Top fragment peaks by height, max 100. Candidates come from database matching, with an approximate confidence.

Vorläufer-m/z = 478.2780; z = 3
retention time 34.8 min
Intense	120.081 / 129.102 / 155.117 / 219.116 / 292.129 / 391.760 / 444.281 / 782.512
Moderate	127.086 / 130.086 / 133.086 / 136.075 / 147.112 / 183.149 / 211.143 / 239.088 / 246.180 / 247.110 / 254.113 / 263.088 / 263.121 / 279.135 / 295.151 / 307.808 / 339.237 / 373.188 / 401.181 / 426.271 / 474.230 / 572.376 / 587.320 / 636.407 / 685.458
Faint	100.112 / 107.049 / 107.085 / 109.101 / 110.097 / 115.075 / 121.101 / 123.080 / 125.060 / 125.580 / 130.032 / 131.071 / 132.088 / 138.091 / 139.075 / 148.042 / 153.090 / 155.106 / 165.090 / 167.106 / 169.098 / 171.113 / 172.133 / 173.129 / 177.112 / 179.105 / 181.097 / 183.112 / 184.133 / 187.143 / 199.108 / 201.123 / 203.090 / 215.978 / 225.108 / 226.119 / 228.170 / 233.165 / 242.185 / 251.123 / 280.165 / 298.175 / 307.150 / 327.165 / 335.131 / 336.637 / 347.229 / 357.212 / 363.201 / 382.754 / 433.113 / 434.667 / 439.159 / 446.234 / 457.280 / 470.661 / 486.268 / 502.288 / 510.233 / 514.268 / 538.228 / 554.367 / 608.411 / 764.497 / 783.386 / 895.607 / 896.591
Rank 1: M[+15.9949]VSGFIPLKPTVK
ID confidence: 99%
Modified residues: oxidation on M1
Formula: C67H113N15O17S
Theoretical neutral mass: 1431.8160 Da
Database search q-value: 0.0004
Order not fixed by the main ion series: M1-V2, S3-F5
Fragment annotation:
m/z 120.081: imm(F)
m/z 129.102: y1-18
m/z 130.086: y1-17
m/z 147.112: y1
m/z 171.113: PT-28 internal
m/z 173.129: TV-28 internal
m/z 181.097: PT-18 internal
m/z 183.112: b2-64
m/z 183.149: IP-28 internal
m/z 199.108: PT internal
m/z 201.123: TV internal
m/z 211.143: IP internal
m/z 219.116: a2
m/z 228.170: y2-18
m/z 242.185: LK internal
m/z 246.180: y2
m/z 247.110: b2
m/z 280.165: PTV-18 internal
m/z 292.129: SGF internal
m/z 298.175: PTV internal
m/z 327.165: b4-64
m/z 339.237: PLK internal
m/z 347.229: y3
m/z 382.754: y7-18(2+)
m/z 391.760: y7(2+)
m/z 426.271: y4-18
m/z 444.281: y4
m/z 474.230: b5-64
m/z 486.268: b9-18(2+)
m/z 538.228: b5
m/z 554.367: y5-18
m/z 572.376: y5
m/z 587.320: b6-64
m/z 636.407: PLKPTV internal
m/z 685.458: y6
m/z 764.497: y7-18
m/z 782.512: y7

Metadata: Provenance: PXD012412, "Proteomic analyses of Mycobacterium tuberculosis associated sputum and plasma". The study covers Mycobacterium tuberculosis and Homo sapiens. Cleaved with trypsin. Acquired on Q Exactive with HCD.